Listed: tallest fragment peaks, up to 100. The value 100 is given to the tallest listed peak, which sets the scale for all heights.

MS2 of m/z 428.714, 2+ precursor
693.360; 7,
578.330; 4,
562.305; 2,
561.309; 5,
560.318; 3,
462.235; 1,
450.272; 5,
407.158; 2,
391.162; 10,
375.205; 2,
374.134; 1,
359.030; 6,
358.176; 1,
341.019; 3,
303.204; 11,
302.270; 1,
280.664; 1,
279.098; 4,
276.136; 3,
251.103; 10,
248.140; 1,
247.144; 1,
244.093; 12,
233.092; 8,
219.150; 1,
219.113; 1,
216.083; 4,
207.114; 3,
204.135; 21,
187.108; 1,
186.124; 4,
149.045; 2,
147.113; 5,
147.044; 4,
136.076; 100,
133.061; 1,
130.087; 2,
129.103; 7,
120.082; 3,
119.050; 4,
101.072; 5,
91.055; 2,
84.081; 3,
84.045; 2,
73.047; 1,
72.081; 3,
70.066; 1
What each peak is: [(147.113, "y1"), (204.135, "y2"), (303.204, "y3"), (450.272, "y4"), (578.330, "y5"), (693.360, "y6"), (279.098, "b2"), (407.158, "b3"), (129.103, "y1-H2O"), (130.087, "y1-NH3"), (186.124, "y2-H2O"), (187.108, "y2-NH3"), (561.309, "y5-NH3"), (251.103, "a2"), (219.150, "int(FV-CO)"), (244.093, "int(DQ)"), (247.144, "int(FV)"), (248.140, "int(QF-CO)"), (276.136, "int(QF)"), (375.205, "int(QFV)"), (391.162, "int(DQF)"), (72.081, "imm. V"), (84.045, "imm. Q-NH3"), (84.081, "imm. K-NH3"), (101.072, "imm. Q"), (120.082, "imm. F"), (136.076, "imm. Y")]
Peptide: YDQFVGK
Assignment confidence: high, 99%
Modified residues: none | Elemental formula: C40H57N9O12 | Calculated monoisotopic mass: 855.4127 Da | Matched intensity: 82% | Bond coverage: 6 of 6 | Neutral mass: 855.413 Da

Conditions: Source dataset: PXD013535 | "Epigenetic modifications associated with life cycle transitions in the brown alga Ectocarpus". The sample derives from Ectocarpus siliculosus. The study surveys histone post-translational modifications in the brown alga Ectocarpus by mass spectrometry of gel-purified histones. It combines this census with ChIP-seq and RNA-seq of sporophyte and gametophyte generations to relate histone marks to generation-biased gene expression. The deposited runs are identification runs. Proteins were proteolysed with trypsin. Mass spectrometer: Q Exactive HF-X. Fragmentation method: HCD.